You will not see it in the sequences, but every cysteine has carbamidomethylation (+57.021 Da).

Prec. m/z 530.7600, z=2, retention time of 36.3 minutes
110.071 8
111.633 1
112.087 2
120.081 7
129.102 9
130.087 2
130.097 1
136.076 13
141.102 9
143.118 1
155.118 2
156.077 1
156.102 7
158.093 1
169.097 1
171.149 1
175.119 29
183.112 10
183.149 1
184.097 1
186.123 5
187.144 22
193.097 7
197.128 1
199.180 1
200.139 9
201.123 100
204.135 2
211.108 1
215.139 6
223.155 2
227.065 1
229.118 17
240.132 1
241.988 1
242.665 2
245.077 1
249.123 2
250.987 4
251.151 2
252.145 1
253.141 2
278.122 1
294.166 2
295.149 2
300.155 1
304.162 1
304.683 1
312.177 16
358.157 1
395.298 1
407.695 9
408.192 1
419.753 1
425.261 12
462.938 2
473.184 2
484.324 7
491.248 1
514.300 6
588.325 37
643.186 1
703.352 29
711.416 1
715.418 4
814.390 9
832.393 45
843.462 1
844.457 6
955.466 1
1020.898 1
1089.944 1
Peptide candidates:
- N(+0.98)IEDYIHR, good
Modifications: deamidation on N1; Precursor mass error: +6.5 ppm; Residues whose order the peaks leave open: N1-I2
Labelled peaks:
a2: 201.12
y6: 832.39
y4: 588.33
y5: 703.35
y1: 175.12
b2: 229.12
y2: 312.18
immonium Y: 136.08
y3: 425.26
y6-18: 814.39
y6-18^2: 407.70
immonium H: 110.07
immonium R-17: 112.09
internal IH: 251.15
y2-18: 294.17
y2-17: 295.15
internal IH-28: 223.16
b4: 473.18
y1-17: 158.09
y6-17^2: 408.19
internal ED-18: 227.07
b3: 358.16
internal ED: 245.08
b2-18: 211.11

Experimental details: Species of origin: Homo sapiens. Proteins were proteolysed with trypsin. Fragment ions were generated by HCD.